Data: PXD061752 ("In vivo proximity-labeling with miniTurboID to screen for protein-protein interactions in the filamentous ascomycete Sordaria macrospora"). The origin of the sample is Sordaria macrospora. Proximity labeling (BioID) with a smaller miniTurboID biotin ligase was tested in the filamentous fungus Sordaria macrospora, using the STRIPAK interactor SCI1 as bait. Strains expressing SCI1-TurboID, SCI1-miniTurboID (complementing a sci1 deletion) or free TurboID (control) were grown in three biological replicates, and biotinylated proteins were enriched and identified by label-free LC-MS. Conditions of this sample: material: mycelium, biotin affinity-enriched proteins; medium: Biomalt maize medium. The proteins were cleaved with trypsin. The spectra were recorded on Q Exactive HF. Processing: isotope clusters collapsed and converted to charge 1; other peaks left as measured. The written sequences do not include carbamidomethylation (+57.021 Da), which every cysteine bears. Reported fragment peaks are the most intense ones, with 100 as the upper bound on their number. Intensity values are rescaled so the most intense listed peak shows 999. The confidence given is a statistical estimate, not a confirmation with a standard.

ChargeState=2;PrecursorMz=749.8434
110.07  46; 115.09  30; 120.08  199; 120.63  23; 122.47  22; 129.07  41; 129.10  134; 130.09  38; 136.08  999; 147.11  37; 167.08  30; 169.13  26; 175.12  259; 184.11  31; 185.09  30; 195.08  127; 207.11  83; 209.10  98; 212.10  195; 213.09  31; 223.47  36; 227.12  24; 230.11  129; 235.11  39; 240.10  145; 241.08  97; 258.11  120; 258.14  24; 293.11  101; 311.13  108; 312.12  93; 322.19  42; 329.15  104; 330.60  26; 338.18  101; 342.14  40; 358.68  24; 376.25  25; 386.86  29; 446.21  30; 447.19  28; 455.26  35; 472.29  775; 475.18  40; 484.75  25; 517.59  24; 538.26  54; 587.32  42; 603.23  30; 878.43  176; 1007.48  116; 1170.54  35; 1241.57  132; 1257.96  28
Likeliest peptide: QEAYEYQDPVTR
Certainty: 0.99
PTMs: none | Molecular formula: C65H95N17O24 | Calculated monoisotopic mass: 1497.6736 Da | Error: -0.9 ppm | Backbone bonds with an ion: 7 of 11 | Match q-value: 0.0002 | Taxon: Sordaria macrospora | Measured neutral mass: 1497.672 Da | Stretches of unproven order: Q1-E2, Y6-Q7, P9-T11
Labelled peaks:
| m/z | ion |
|---|---|
| 136.08 | immonium Y |
| 472.29 | y4 |
| 175.12 | y1 |
| 878.43 | y7 |
| 240.10 | b2-H2O |
| 1241.57 | y10 |
| 230.11 | a2 |
| 258.11 | b2 |
| 1007.48 | y8 |
| 311.13 | b3-H2O |
| 329.15 | b3 |
| 293.11 | int. YE |
| 241.08 | b2-NH3 |
| 312.12 | b3-NH3 |
| 587.32 | y5 |
| 475.18 | b4-NH3 |
| 1170.54 | y9 |
| 455.26 | y4-NH3 |
| 213.09 | int. DP |
| 185.09 | int. DP-CO |